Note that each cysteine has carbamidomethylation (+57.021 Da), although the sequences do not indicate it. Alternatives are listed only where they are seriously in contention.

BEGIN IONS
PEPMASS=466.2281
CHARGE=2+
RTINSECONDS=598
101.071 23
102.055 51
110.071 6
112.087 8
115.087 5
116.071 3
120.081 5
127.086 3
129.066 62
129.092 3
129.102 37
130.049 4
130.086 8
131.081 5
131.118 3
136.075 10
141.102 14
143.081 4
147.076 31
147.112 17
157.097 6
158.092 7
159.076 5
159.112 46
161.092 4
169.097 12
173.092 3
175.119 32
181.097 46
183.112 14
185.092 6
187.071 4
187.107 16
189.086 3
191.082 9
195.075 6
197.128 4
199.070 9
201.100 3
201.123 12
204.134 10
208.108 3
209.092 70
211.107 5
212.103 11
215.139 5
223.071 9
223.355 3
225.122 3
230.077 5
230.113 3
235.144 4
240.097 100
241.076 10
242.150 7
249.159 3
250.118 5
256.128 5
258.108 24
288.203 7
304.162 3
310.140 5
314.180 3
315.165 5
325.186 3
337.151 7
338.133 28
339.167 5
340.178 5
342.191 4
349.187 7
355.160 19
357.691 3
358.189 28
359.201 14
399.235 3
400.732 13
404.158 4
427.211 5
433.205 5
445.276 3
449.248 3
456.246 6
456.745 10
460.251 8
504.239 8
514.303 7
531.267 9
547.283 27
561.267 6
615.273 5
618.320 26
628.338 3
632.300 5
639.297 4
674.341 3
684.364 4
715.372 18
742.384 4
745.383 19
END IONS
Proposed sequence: EGALQEER (0.95)
Modifications: none
Theoretical neutral mass: 930.4407 Da
Mass error: +1.0 ppm
Explained intensity: 25%
Backbone bonds with an ion: 6 of 7
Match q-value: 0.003
Protein: FYVE and coiled-coil domain-containing protein 1 (FYCO1, Q9BQS8)
Stretches of unproven order: E1-G2
Labelled peaks: y1 (175.119), y2 (304.162), y3 (433.205), y4 (561.267), y5 (674.341), y6 (745.383), b2 (187.071), b3 (258.108), y1-NH3 (158.092), b3-H2O (240.097), a1 (102.055), a2 (159.076), a3 (230.113), internal-GAL (242.150), imm Q (101.071), imm R-NH3 (112.087)

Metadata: Species of origin: Homo sapiens. Recorded for this sample: strain: SH-SY5Y; material: cells; genotype: TurboID-TDP43 C244A mutant; extract: streptavidin pull-down. Protease for the digest: trypsin. The instrument was Q Exactive, and the fragmentation method was HCD.